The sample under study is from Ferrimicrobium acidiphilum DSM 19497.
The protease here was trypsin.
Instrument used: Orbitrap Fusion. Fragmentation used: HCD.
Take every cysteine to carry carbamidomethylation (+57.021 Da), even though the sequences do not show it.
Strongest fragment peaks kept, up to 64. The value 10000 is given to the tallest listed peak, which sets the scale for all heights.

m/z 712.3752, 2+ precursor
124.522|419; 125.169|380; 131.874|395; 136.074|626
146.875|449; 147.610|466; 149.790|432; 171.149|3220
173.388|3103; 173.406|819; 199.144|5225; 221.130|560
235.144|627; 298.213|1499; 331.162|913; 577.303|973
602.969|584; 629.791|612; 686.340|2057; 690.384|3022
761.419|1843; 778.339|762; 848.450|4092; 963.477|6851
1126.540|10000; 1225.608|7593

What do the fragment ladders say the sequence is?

Precursor at m/z 712.3752 and 2+, hence neutral mass 1422.736 Da.

y ions read from the C-terminal end; the starting point is water plus a proton (19.018):
y? 577.303: +558.285 = unidentified residues
y? 690.384: +113.081 = L/I
y? 761.419: +71.035 = A
y? 848.450: +87.031 = S
y? 963.477: +115.027 = D
y? 1126.540: +163.063 = Y
y? 1225.608: +99.068 = V
Last y -> MH+ (whole peptide): 198.14 = possibly V + V

The b series is read from the N-terminus and starts from a proton (1.007):
b2 199.144: +198.137 = possibly V + V
b3 298.213: +99.069 = V

Together the steps give {198.137}VYDSAL{558.285}, with each open stretch written as its mass. I and L are not distinguished.

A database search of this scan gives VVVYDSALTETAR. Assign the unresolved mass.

VV accounts for the 198.137 gap (calc. 198.137).
TETAR accounts for the 558.285 gap (calc. 558.276).
The peptide's calculated mass is 1422.735 Da.

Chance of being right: 0.99
Annotation: y10 1126.540, y11 1225.608, y9 963.477, b2 199.144, y8 848.450, a2 171.149, y6 690.384, y7 761.419, b3 298.213, y5 577.303, imm(Y) 136.074